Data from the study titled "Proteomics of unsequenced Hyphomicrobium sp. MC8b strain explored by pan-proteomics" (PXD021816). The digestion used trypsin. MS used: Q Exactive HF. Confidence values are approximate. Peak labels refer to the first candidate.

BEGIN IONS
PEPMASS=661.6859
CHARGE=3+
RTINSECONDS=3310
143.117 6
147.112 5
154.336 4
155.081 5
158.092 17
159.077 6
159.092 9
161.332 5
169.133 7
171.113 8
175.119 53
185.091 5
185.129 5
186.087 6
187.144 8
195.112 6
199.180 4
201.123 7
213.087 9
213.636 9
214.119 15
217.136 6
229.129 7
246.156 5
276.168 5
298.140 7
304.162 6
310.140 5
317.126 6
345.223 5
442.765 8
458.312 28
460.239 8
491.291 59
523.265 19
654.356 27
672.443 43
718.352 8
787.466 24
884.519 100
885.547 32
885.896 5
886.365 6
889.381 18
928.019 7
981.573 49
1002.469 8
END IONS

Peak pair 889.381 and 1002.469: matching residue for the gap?
Taking the difference yields 113.088, in agreement with leucine or isoleucine (L/I), residue mass 113.084.

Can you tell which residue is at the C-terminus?
Arginine (R).

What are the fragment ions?
y1 (175.119); y2 (246.156); y3 (345.223); y4 (458.312); y6 (672.443); y7 (787.466); y8 (884.519); y8++ (442.765); y9 (981.573); y9++ (491.291); b9 (889.381); b10 (1002.469); y1-NH3 (158.092); y2-NH3 (229.129); int. GL-CO (143.117); int. GL (171.113); int. PD-CO (185.091); int. PP (195.112); int. PD (213.087); int. PPD (310.140)

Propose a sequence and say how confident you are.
{"LKSSEDDGGLPPDTILVAR": 0.99}

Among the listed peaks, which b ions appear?
b9 and b10.

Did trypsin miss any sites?
Missed sites: 1, after K2.

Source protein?
phosphoenolpyruvate--protein phosphotransferase (SAMN04488557_3643, A0A1I7NUA9, Hyphomicrobium facile), residues 330 to 348.

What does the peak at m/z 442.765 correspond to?
For m/z 442.765, the assignment is y8++: the last 8 residues (PDTILVAR), charge 2+.